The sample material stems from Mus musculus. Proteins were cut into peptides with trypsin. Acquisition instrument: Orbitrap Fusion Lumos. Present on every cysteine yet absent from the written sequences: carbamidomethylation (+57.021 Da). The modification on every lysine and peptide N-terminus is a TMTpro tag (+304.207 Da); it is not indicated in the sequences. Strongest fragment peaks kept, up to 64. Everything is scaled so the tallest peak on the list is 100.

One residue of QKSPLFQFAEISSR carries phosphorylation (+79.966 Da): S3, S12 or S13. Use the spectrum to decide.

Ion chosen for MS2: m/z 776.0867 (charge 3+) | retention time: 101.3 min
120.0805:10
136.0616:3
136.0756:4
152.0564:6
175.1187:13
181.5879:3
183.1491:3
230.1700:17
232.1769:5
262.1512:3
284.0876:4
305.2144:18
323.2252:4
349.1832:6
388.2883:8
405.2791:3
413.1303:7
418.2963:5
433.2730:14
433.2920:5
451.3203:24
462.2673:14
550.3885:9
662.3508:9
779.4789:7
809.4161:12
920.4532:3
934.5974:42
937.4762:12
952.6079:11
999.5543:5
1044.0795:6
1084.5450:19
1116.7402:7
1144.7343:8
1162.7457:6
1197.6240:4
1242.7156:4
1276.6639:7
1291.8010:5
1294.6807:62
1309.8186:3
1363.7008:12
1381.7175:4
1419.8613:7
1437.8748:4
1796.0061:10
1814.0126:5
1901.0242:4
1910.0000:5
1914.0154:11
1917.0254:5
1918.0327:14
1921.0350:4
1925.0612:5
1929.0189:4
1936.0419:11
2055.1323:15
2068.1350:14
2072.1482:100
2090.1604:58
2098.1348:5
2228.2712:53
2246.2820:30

What is seen for y4 at 462.2673, y9 at 1084.5450 and y11 at 1294.6807 fits S3 and does not fit S12. The fragment evidence, y4 at 462.2673, y9 at 1084.5450 and y11 at 1294.6807, agrees with S3 but not with S13. The residue carrying it is S3: QKS[Phospho]PLFQFAEISSR.

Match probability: 0.99
Annotated peaks:
| m/z | ion |
|---|---|
| 120.0805 | imm F |
| 175.1187 | y1 |
| 262.1512 | y2 |
| 305.2144 | tag ion |
| 349.1832 | y3 |
| 405.2791 | a1 |
| 433.2730 | b1 |
| 433.2920 | b2²⁺ |
| 462.2673 | y4 |
| 662.3508 | y6 |
| 809.4161 | y7 |
| 920.4532 | y8-NH3 |
| 934.5974 | b3-H3PO4 |
| 937.4762 | y8 |
| 1084.5450 | y9 |
| 1144.7343 | b5-H3PO4 |
| 1197.6240 | y10 |
| 1242.7156 | b5 |
| 1276.6639 | y11-H2O |
| 1291.8010 | b6-H3PO4 |
| 1294.6807 | y11 |
| 1363.7008 | y12-H3PO4 |
| 1419.8613 | b7-H3PO4 |
| 1796.0061 | y13-H3PO4 |